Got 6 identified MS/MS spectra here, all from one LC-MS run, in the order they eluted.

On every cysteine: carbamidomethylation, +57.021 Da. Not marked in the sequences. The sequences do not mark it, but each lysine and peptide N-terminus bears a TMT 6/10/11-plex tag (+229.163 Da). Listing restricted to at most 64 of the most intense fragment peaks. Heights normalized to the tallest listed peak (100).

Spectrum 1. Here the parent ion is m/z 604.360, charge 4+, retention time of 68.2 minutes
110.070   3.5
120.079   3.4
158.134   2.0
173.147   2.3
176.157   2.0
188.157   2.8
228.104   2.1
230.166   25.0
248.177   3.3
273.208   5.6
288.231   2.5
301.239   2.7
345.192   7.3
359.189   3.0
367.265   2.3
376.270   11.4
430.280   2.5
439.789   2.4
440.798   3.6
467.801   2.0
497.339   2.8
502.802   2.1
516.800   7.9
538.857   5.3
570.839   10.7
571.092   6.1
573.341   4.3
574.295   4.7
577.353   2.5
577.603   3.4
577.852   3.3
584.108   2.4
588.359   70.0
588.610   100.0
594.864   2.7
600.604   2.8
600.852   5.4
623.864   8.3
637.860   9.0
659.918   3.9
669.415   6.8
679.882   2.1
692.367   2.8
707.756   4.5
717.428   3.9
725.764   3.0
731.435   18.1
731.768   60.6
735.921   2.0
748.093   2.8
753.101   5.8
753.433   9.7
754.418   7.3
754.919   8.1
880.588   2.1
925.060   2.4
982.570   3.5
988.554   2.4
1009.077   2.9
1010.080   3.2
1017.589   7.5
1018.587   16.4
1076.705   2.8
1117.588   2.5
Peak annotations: 120.079 is imm F | 230.166 is cleaved tag | 345.192 is b1 | 367.265 is y2²⁺ | 376.270 is y1 | 440.798 is y3²⁺ | 497.339 is y4²⁺ | 516.800 is b5²⁺ | 573.341 is b6²⁺ | 574.295 is b3 | 588.359 is prec-CH4SO⁴⁺ | 588.610 is prec-CH4SO⁴⁺ 13C | 637.860 is b7²⁺ | 880.588 is y3 | 1076.705 is y5-CH4SO
Best hit: DTQTKLEM[+15.9949]LFKK [0.90]
Chemical formula: C98[13C]16H192N20[15N]4O29S
Organism: Mus musculus
Precursor neutral mass: 2413.411 Da

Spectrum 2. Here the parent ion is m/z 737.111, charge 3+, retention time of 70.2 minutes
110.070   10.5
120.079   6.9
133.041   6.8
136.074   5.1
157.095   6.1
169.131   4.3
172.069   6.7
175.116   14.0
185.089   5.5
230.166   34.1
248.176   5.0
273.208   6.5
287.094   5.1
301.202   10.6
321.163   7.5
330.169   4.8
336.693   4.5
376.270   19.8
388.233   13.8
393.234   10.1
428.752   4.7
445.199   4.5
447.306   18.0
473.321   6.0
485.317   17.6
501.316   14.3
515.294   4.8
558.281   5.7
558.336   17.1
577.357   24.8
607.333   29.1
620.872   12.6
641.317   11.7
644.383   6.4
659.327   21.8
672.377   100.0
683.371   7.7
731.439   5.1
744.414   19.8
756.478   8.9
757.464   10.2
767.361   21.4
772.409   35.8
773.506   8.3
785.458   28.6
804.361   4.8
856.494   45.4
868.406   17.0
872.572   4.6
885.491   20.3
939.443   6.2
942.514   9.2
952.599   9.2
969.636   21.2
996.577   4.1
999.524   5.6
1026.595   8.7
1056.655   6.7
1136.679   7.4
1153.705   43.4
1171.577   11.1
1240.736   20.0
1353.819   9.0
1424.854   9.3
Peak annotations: 157.095 is internal-VG | 172.069 is internal-GN | 175.116 is y1 | 185.089 is internal-SP | 230.166 is cleaved tag | 273.208 is a1 | 301.202 is b1 | 388.233 is b2 | 473.321 is a3 | 485.317 is y7²⁺ | 501.316 is b3 | 558.336 is b4 | 577.357 is y9²⁺ | 620.872 is y10²⁺ | 644.383 is a5 | 672.377 is b5 | 756.478 is y5-NH3 | 757.464 is a6 | 773.506 is y5 | 785.458 is b6 | 856.494 is b7 | 872.572 is y6 | 952.599 is y7-NH3 | 1056.655 is y8 | 1136.679 is y9-NH3 | 1153.705 is y9 | 1240.736 is y10 | 1353.819 is y11 | 1424.854 is y12
Best hit: ASIGNIALSPSPVGAIKR [0.99]
Chemical formula: C93[13C]8H175N25[15N]2O27
Precursor neutral mass: 2208.311 Da

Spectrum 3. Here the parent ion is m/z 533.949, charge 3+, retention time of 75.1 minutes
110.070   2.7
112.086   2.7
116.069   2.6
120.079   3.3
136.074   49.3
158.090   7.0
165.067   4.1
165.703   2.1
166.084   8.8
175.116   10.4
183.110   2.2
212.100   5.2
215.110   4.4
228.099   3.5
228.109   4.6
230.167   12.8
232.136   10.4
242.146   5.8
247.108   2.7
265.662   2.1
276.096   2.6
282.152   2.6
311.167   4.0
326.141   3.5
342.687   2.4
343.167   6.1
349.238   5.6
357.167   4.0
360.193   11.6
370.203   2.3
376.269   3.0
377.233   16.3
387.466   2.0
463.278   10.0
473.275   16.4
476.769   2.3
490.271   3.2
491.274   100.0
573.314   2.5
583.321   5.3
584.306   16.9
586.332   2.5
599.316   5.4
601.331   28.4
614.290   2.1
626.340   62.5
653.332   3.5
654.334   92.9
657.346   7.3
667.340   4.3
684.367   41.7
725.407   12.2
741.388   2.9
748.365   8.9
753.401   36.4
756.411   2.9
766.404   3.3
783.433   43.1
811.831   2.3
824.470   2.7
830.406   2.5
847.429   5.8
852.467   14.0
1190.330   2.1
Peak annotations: 112.086 is imm R-NH3 | 120.079 is imm F | 136.074 is imm Y | 158.090 is y1-NH3 | 175.116 is y1 | 215.110 is y2-NH3 | 230.167 is cleaved tag | 232.136 is y2 | 242.146 is internal-QL | 247.108 is internal-VM[+15.9949] | 276.096 is internal-M[+15.9949]Q | 343.167 is y3-NH3 | 349.238 is a1 | 360.193 is y3 | 370.203 is internal-QLQ | 377.233 is b1 | 463.278 is a2 | 473.275 is y4 | 491.274 is b2 | 584.306 is y5-NH3 | 601.331 is y5 | 626.340 is a3 | 654.334 is b3 | 684.367 is y6-CH4SO | 725.407 is a4 | 748.365 is y6 | 753.401 is b4 | 783.433 is y7-CH4SO | 824.470 is a5 | 830.406 is y7-NH3 | 847.429 is y7 | 852.467 is b5
Best hit: FNYVVM[+15.9949]QLQGR [0.99]
Chemical formula: C69[13C]4H115N18[15N]O19S
Precursor neutral mass: 1598.825 Da

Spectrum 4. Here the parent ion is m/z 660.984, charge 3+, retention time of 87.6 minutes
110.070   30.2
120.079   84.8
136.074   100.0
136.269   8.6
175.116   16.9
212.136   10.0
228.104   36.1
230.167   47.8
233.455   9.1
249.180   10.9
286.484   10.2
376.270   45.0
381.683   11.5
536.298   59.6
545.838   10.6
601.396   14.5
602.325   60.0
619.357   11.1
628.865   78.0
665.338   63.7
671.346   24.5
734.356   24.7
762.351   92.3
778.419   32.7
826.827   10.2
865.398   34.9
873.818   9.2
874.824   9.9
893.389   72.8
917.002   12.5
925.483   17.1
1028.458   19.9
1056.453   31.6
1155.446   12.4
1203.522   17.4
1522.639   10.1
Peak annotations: 120.079 is imm F | 136.074 is imm Y | 230.167 is cleaved tag | 376.270 is y1 | 536.298 is y2 | 602.325 is b4 | 665.338 is y3 | 734.356 is a5 | 762.351 is b5 | 778.419 is y4 | 865.398 is a6 | 893.389 is b6 | 925.483 is y5 | 1028.458 is a7 | 1056.453 is b7 | 1203.522 is b8
Best hit: LGSDCMYFLECK [0.99]
Chemical formula: C81[13C]8H139N17[15N]2O25S3
Organism: Mus musculus
Precursor neutral mass: 1979.930 Da

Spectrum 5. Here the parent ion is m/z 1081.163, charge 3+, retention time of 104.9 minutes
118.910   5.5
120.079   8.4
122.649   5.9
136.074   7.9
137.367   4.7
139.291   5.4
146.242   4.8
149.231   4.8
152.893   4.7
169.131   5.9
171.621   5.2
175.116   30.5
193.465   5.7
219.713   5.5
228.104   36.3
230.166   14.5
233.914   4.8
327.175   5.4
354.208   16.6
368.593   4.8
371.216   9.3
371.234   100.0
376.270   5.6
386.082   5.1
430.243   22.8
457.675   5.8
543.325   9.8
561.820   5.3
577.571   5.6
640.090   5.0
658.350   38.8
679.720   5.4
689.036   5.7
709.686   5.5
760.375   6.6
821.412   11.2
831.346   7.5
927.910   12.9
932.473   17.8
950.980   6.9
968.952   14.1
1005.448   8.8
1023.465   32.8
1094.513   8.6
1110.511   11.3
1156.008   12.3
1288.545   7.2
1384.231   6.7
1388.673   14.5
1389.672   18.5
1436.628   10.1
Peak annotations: 120.079 is imm F | 136.074 is imm Y | 175.116 is y1 | 230.166 is cleaved tag | 354.208 is y3-NH3 | 371.234 is y3 | 430.243 is b2 | 543.325 is b3 | 658.350 is b4 | 821.412 is b5 | 932.473 is y8 | 1005.448 is b7-H2O | 1023.465 is b7 | 1094.513 is b8 | 1388.673 is y12 | 1389.672 is y12 13C
Best hit: AEIDYSDAPDEFRDPLMDTLMTDPVR [0.90]
Chemical formula: C137[13C]4H218N33[15N]O49S2
Precursor neutral mass: 3240.467 Da

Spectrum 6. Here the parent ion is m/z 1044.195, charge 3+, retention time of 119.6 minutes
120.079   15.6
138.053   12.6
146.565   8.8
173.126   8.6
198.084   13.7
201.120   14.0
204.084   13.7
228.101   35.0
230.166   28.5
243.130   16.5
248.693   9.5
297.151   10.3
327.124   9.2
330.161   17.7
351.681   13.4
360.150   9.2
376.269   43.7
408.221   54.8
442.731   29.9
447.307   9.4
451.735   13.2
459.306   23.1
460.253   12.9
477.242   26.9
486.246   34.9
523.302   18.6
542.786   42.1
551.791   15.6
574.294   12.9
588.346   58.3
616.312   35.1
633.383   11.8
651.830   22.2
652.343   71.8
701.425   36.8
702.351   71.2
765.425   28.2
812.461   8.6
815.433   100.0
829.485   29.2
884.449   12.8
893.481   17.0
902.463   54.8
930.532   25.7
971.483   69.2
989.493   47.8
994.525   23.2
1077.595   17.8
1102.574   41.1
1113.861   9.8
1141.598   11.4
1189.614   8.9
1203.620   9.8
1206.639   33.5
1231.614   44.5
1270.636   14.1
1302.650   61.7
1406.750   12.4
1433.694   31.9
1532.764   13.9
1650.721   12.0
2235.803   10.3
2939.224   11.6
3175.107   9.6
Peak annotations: 120.079 is imm F | 173.126 is internal-IS-CO | 201.120 is internal-IS | 230.166 is cleaved tag | 243.130 is internal-LE | 330.161 is internal-SLE | 376.269 is y1 | 459.306 is y2-CH4SO | 460.253 is b2 | 523.302 is y2 | 574.294 is b3 | 588.346 is y3-CH4SO | 652.343 is y3 | 701.425 is y4-CH4SO | 702.351 is b4 | 765.425 is y4 | 815.433 is b5 | 829.485 is y5-CH4SO | 884.449 is b6-H2O | 893.481 is y5 | 902.463 is b6 | 930.532 is y6-CH4SO | 971.483 is b7-H2O | 989.493 is b7 | 994.525 is y6 | 1077.595 is y7-CH4SO | 1102.574 is b8 | 1141.598 is y7 | 1203.620 is a9 | 1206.639 is y8-CH4SO | 1231.614 is b9 | 1270.636 is y8 | 1302.650 is b10 | 1406.750 is y10-CH4SO | 1433.694 is b11 | 1532.764 is b12
Best hit: TENQISSLEAMVQSIEFTQIEM[+15.9949]K [0.99]
Chemical formula: C129[13C]8H226N30[15N]2O46S2
Organism: Mus musculus
Precursor neutral mass: 3129.563 Da

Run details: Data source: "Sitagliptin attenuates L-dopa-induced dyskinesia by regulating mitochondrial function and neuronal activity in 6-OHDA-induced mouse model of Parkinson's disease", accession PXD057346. Organism of origin: Mus musculus. Sample details: run type: fraction series; material: striatum; mixed conditions: vehicle + L-dopa and sitagliptin + L-dopa; fraction: fraction 05. Proteins were subjected to digestion with trypsin. The fragmentation method was HCD, and the measurements were made on Orbitrap Exploris 240.